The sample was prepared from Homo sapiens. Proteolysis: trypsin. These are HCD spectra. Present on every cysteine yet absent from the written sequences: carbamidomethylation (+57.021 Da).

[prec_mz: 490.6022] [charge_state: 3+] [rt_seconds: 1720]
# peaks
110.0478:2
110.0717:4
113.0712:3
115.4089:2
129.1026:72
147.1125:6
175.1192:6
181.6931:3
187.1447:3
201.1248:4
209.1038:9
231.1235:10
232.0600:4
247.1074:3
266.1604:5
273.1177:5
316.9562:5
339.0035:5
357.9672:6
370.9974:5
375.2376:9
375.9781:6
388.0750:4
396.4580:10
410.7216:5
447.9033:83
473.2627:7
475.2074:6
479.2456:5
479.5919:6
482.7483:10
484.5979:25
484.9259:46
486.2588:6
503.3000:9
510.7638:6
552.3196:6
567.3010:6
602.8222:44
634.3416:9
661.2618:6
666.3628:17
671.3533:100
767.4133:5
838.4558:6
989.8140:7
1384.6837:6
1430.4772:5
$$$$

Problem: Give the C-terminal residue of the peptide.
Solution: Arginine, i.e. R.

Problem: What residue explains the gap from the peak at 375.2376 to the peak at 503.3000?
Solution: A difference of 128.0624 is observed; it matches glutamine (Q), residue mass 128.0586.

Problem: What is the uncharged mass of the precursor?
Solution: Neutral mass = 3 × (m/z − 1.00728) = 1468.785 Da.

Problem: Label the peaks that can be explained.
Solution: 110.0717 is immonium H; 175.1192 is y1; 201.1248 is int SL; 209.1038 is int HA; 266.1604 is b2; 375.2376 is y3; 447.9033 is y11+++; 484.5979 is precursor-H2O+++; 484.9259 is precursor-NH3+++; 486.2588 is y4-NH3; 503.3000 is y4; 510.7638 is y8++; 567.3010 is y9++; 602.8222 is y10++; 634.3416 is y5; 671.3533 is y11++

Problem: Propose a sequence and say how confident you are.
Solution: KHALKEEMQSLR - near certain